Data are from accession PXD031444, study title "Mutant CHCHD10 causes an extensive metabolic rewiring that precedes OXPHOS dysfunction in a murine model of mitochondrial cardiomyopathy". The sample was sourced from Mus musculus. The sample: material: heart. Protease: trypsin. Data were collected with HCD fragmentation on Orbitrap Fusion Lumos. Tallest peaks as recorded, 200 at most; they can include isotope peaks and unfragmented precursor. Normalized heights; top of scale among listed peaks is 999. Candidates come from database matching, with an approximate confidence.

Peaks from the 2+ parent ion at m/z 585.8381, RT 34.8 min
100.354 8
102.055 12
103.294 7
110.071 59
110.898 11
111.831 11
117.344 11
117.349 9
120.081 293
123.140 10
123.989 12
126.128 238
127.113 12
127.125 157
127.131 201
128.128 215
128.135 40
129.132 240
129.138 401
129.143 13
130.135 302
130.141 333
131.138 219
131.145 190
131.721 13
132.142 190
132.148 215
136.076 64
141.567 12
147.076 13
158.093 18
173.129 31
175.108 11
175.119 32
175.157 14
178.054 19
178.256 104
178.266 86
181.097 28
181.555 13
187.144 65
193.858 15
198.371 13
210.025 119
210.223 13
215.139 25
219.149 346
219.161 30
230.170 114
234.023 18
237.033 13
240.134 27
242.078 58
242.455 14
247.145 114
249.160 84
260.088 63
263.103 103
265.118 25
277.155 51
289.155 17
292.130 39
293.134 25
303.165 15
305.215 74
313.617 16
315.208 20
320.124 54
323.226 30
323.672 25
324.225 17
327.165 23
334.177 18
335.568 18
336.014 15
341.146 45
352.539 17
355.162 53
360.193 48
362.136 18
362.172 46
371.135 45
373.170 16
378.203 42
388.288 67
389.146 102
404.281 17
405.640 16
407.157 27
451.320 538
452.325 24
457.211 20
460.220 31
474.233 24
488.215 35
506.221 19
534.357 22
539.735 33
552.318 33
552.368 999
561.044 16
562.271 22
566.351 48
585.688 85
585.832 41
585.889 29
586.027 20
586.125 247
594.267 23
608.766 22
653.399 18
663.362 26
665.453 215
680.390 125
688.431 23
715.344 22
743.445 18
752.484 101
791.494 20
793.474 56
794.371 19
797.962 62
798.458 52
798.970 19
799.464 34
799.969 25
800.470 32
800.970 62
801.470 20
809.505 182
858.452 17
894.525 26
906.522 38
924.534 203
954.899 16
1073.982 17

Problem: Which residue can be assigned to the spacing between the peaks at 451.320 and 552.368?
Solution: Delta = 101.048; match: threonine (T) (residue mass 101.048).

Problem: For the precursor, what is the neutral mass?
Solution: 1169.662 Da = 2 × (m/z − 1.00728).

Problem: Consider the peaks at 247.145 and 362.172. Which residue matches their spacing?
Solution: The residue mass of aspartate (D) is 115.027, which matches the gap of 115.027.

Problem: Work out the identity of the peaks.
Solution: y_1 (451.320) | y_2 (552.368) | y_3 (665.453) | y_4 (752.484) | y_5 (809.505) | y_6 (924.534) | b_2 (247.145) | b_3 (362.172) | b_5 (506.221) | y_2-18 (534.357) | y_5-18 (791.494) | y_6-18 (906.522) | b_5-18 (488.215) | a_2 (219.149) | a_3 (334.177) | internal IT-28 (187.144) | internal IT (215.139) | internal DGS-18 (242.078) | internal DGS (260.088) | internal FD (263.103) | internal FDG (320.124) | internal DGSI (373.170) | internal FDGS (407.157) | imm. F (120.081) | whole tag (305.215) | reporter ion (126.128) | reporter ion (127.125) | reporter ion (127.131) | reporter ion (128.128) | reporter ion (128.135) | reporter ion (129.132) | reporter ion (129.138) | reporter ion (129.143) | reporter ion (130.135) | reporter ion (130.141) | reporter ion (131.138) | reporter ion (131.145) | reporter ion (132.142) | reporter ion (132.148) | y_1 isotope (452.325)

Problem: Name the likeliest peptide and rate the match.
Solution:
  VFDGSITK[TMTpro] (almost certain)

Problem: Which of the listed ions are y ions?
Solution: y1, y2, y3, y4, y5 and y6.

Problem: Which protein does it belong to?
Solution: Angiotensin-converting enzyme (Ace, P09470), residues 1081 to 1088.